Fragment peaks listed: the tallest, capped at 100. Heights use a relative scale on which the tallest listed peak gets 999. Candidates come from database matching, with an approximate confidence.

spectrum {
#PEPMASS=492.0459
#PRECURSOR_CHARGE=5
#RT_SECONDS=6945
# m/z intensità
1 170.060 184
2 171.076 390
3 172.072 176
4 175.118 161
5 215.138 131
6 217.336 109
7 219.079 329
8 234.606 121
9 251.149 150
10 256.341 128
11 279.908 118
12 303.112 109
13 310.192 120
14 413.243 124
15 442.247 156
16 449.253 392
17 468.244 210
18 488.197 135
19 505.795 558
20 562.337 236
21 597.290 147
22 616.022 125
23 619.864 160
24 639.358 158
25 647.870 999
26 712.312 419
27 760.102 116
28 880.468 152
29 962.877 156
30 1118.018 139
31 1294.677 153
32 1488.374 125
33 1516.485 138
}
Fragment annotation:
internal-GN 172.07
y1+ 175.12
a2+ 215.14
internal-IH 251.15
internal-MGN 303.11
y10+++ 413.24
y7++ 449.25
b4-H2O+ 468.24
internal-KDED 488.20
y8++ 505.80
y9++ 562.34
b5-H2O+ 597.29
y11-NH3++ 639.36
y11++ 647.87
b6-H2O+ 712.31
y7-NH3+ 880.47
Matches:
* ELKDEDWDMGNIIHTLTNRR [90%]
Precursor mass error: +0.7 ppm | Intensity explained: 61% | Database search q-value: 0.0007 | Organism: Sparus aurata | Measured neutral mass: 2455.193 Da | Residues the ladder does not order: E1-M9, H14-R19

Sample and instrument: Sample organism: Sparus aurata. Experimental condition: material: liver; trial: overcrowding; time: 54 days. The proteins underwent trypsin digestion. Instrument used: Q Exactive.